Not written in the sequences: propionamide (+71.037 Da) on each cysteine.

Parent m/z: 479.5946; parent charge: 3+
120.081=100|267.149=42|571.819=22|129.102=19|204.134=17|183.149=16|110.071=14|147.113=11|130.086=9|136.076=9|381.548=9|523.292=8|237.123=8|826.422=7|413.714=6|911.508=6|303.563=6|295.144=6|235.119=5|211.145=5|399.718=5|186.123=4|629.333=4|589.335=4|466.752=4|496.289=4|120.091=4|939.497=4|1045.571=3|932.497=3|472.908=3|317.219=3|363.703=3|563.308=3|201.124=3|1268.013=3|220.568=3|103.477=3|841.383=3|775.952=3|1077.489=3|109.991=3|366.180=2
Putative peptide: FFPLERW[Oxidation]QIGK - 0.70 or none of these - 0.30
Peaks accounted for: 147.113 (y1), 204.134 (y2), 317.219 (y3), 932.497 (y7), 466.752 (y7++), 1045.571 (y8), 523.292 (y8++), 571.819 (y9++), 381.548 (y9+++), 295.144 (b2), 129.102 (y1-H2O), 130.086 (y1-NH3), 186.123 (y2-H2O), 563.308 (y9-NH3++), 267.149 (a2), 183.149 (internal PL-CO), 211.145 (internal PL), 496.289 (internal PLER), 826.422 (internal PLERW[Oxidation]Q), 120.081 (imm(F))

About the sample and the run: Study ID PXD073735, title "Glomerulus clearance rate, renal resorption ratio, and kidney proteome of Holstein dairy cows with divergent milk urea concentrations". Sample: Bos taurus. Sample conditions: strain: German Holstein; material: kidney cortex and medulla; medium: total mixed ration, 15% crude protein. The protease here was trypsin. MS/MS acquired on Q Exactive HF.